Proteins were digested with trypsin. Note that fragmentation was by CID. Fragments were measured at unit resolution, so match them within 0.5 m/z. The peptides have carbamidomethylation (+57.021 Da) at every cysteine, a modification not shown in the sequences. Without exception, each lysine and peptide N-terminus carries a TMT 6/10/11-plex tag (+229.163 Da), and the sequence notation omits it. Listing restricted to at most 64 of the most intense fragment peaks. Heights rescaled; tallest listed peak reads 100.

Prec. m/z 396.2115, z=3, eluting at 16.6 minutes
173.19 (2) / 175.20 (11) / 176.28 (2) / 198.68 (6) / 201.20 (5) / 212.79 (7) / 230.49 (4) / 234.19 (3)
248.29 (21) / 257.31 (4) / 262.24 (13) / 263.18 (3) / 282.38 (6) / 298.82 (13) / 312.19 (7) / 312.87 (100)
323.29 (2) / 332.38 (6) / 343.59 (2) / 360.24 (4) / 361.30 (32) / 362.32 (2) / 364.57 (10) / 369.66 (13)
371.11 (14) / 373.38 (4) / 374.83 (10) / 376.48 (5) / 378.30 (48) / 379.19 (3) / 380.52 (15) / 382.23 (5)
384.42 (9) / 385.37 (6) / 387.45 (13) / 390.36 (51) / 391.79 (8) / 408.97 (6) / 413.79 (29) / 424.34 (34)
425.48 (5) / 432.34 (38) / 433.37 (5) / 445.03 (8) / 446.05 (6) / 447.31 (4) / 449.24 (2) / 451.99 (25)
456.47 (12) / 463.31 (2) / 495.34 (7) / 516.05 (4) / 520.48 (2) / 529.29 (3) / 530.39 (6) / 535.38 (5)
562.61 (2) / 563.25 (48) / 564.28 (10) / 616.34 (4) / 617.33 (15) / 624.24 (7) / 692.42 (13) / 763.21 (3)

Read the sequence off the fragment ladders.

At charge 3+, a precursor m/z of 396.2115 gives a neutral mass of 1185.613 Da.

y series | from C-terminus | start H2O + H+ (19.018):
y1 175.20: +156.18 = R
y2 262.24: +87.04 = S
y3 361.30: +99.06 = V
y4 432.34: +71.04 = A
y5 563.25: +130.91 = M
y6 692.42: +129.17 = E
Last y ion to MH+: 494.20 = a mass that would fit H + Q, after taking off the terminal +229.16

The b ions, taken from the N-terminus, build up from a proton (1.007):
b2 424.34: +423.33 = a mass that would fit G + H, or P + P, after taking off the terminal +229.16
b3 495.34: +71.00 = A

So far the sequence reads [gap 423.33]AEMAVSR, with masses in place of the unread parts.

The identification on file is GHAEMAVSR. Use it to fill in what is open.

423.33 Da is [+229.1629]-GH, whose residues add up to 423.243.
Total: 1185.613 Da calculated, 1185.613 Da from the precursor.

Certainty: secure, 99%
Ions assigned: y1 at 175.20; y2 at 262.24; y3 at 361.30; y4 at 432.34; y5 at 563.25; y5 2+ at 282.38; y6 at 692.42; y7 2+ at 382.23; b2 at 424.34; b3 at 495.34; b3 2+ at 248.29; b4 2+ at 312.87; b5 2+ at 378.30; b6 2+ at 413.79; b7 2+ at 463.31; parent-H2O 3+ at 390.36; y3 isotope at 362.32; b2 isotope at 425.48; y4 isotope at 433.37; y5 isotope at 564.28